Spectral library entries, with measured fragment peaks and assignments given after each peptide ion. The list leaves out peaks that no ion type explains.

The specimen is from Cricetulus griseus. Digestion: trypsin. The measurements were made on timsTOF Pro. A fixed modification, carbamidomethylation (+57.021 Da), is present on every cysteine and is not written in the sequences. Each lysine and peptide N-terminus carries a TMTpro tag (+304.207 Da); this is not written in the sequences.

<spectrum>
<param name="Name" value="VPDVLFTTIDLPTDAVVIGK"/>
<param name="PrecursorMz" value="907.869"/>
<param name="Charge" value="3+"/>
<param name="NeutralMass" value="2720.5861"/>
<mz>120.081 296.125 314.135 404.285 431.212 451.319 484.242 508.342 583.308 602.365 616.358 621.422 715.427 720.491 819.564 828.514 890.601 975.580 1058.626 1177.692 1203.727 1272.749 1518.883</mz>
<intensity>98 5 13 16 10 9 10 61 14 4 18 55 98 58 20 100 8 40 20 5 19 20 10</intensity>
<assignment>"immonium F" "internal-PTD-H2O" "internal-PTD" "b1" "internal-TTID" "y1" "internal-PTDAV" "y2" "internal-PTDAVV" "y9²⁺" "b3" "y3" "b4" "y4" "y5" "b5" "y6" "b6" "b7-H2O" "b8" "y9" "b9-H2O" "b11"</assignment>
</spectrum>
Assignment confidence: near certain, 99%